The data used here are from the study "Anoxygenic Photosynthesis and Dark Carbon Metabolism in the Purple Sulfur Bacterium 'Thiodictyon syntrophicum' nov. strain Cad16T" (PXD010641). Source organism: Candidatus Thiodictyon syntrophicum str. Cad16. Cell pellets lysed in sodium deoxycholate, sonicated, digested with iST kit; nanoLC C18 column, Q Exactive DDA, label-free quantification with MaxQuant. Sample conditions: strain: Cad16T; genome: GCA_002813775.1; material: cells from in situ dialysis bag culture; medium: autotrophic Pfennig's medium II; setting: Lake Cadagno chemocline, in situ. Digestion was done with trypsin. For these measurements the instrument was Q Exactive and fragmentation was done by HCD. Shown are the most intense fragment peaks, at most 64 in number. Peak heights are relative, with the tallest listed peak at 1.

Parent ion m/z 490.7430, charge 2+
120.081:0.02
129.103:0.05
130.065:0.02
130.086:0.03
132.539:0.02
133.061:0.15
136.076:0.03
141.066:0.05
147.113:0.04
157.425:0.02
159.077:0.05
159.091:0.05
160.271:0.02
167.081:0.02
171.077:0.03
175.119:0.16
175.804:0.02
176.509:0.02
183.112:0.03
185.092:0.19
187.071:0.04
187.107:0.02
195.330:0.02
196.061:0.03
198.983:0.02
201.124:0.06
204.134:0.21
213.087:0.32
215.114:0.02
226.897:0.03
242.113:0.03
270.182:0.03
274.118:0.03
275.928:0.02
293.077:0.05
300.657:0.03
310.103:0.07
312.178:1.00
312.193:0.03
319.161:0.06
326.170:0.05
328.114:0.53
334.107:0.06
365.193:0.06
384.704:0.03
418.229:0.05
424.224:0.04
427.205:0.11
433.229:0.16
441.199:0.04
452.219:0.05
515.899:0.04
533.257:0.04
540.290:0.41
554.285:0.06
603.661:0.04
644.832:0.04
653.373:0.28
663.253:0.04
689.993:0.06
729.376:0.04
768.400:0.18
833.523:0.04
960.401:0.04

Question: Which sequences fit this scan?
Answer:
* DPDILDHR (confidence 0.99)

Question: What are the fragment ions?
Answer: 175.119 [y1], 312.178 [y2], 427.205 [y3], 540.290 [y4], 653.373 [y5], 768.400 [y6], 384.704 [y6 2+], 433.229 [y7 2+], 213.087 [b2], 328.114 [b3], 441.199 [b4], 554.285 [b5], 424.224 [y7-H2O 2+], 310.103 [b3-H2O], 185.092 [a2], 326.170 [int PDI]

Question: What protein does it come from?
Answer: Ni/Fe hydrogenase subunit alpha (THSYN_09530, A0A2K8U6F4), residues 351 to 358.

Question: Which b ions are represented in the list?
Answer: b2, b3, b4 and b5.

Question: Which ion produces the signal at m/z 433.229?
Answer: It is y7 2+ at m/z 433.229: the last 7 residues (PDILDHR), charge 2+.